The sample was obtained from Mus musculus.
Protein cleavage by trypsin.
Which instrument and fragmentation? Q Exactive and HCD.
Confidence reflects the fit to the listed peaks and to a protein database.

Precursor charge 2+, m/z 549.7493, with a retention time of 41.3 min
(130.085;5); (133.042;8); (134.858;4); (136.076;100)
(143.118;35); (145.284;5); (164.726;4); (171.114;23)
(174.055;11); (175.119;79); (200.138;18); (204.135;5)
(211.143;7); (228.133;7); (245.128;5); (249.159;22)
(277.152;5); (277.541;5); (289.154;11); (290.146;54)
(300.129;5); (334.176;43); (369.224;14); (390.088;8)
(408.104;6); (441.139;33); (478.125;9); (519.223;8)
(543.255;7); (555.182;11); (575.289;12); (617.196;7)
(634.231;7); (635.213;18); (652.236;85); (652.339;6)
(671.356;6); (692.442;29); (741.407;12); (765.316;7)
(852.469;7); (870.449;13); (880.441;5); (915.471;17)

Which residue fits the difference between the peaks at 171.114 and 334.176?
Measured gap 163.062 versus residue mass 163.063: a match to tyrosine (Y).

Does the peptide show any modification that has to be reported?
Yes, it is modified: trioxidation on C7.

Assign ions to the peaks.
mz,ion
175.119,y1 +R
290.146,y2 +D
441.139,y3 +C[Trioxidation]
555.182,y4 +N
652.236,y5 +P
765.316,y6 +L
171.114,b2 +AV
334.176,b3 +Y
634.231,y5-H2O
635.213,y5-NH3
143.118,a2
211.143,int LP
249.159,int YL-CO
277.152,int YL
478.125,int PNC[Trioxidation]D
136.076,Y immonium

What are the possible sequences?
AVYLPNC[Trioxidation]DR
Reliability: probable

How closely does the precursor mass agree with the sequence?
Theory gives m/z 549.7479; the error is then +2.6 ppm.

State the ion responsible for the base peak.
m/z 136.076 is Y immonium: the immonium ion of tyrosine.

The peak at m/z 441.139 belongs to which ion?
The peak at m/z 441.139 is y3: the last 3 residues (CDR), charge 1+.

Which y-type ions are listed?
y1, y2, y3, y4, y5 and y6.